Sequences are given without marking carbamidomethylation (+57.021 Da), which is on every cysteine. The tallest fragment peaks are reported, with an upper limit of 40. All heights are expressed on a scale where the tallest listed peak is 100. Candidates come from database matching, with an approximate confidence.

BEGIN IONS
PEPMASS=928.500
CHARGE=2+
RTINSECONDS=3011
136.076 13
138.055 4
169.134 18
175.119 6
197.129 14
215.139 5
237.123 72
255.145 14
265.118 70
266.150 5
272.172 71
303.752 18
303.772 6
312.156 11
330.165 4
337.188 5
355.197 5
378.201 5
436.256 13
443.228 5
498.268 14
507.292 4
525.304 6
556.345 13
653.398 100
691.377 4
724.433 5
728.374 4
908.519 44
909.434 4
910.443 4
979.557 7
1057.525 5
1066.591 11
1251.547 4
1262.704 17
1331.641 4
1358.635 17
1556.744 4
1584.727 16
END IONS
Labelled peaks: imm. Y at 136.076, internal-PV-CO at 169.134, internal-PV at 197.129, internal-IT at 215.139, a(2) at 237.123, b(2) at 265.118, internal-APP at 266.150, internal-DPV at 312.156, internal-ITD at 330.165, internal-PVSA at 355.197, b(3) at 378.201, internal-PPLQ at 436.256, internal-PPLQA at 507.292, y(5) at 556.345, y(6) at 653.398, y(7) at 724.433, y(9) at 908.519, y(10) at 979.557, y(11) at 1066.591, y(13) at 1262.704
Peptide call: TYITDPVSAPSAPPLQAK (confidence 0.90)
PTMs: none; Theoretical neutral mass: 1854.9727 Da; Explained intensity: 67%; Backbone bonds with an ion: 9 of 17; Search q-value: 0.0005; Source protein: LIM domain containing preferred translocation partner in lipoma (LPP, F7CTC3); Location: 356-373

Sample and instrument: Taxon: Equus caballus. Experimental condition: material: dental pulp of cheek tooth; extract: guanidine hydrochloride extract. The protease here was trypsin. MS instrument: Q Exactive HF.